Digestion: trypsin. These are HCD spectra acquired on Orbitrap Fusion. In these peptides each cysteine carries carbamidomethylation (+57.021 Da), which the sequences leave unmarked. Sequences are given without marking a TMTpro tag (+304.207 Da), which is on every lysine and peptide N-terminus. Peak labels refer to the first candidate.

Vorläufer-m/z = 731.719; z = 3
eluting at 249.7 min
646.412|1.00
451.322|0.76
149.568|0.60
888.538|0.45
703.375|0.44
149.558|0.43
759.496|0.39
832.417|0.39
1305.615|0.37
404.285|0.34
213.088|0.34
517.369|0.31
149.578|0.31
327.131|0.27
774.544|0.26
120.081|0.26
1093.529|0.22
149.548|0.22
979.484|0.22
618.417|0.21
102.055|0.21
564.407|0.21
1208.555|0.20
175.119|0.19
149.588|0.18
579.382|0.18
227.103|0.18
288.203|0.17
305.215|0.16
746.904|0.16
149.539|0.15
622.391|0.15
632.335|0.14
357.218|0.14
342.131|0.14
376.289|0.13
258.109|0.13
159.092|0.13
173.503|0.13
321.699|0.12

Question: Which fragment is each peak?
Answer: 175.119 y1 +R; 288.203 y2 +L; 632.335 y5 +TNE; 703.375 y6 +A; 832.417 y7 +E; 979.484 y8 +F; 1093.529 y9 +N; 1208.555 y10 +D; 1305.615 y11 +P; 404.285 b1 +V; 517.369 b2 +L; 646.412 b3 +E; 759.496 b4 +L; 888.538 b5 +E; 376.289 a1; 618.417 a3; 213.088 PD internal; 227.103 EP internal; 327.131 PDN internal; 342.131 EPD internal; 102.055 immonium E; 120.081 immonium F; 305.215 intact tag

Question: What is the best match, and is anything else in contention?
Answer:
* VLELEPDNFEATNELR - confident

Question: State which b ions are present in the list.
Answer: b1, b2, b3, b4 and b5.

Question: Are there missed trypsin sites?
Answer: None present.

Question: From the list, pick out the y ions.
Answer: y1, y2, y5, y6, y7, y8, y9, y10 and y11.

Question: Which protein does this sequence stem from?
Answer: RNA polymerase II-associated protein 3 (Rpap3, Q9D706), residues 228 to 243.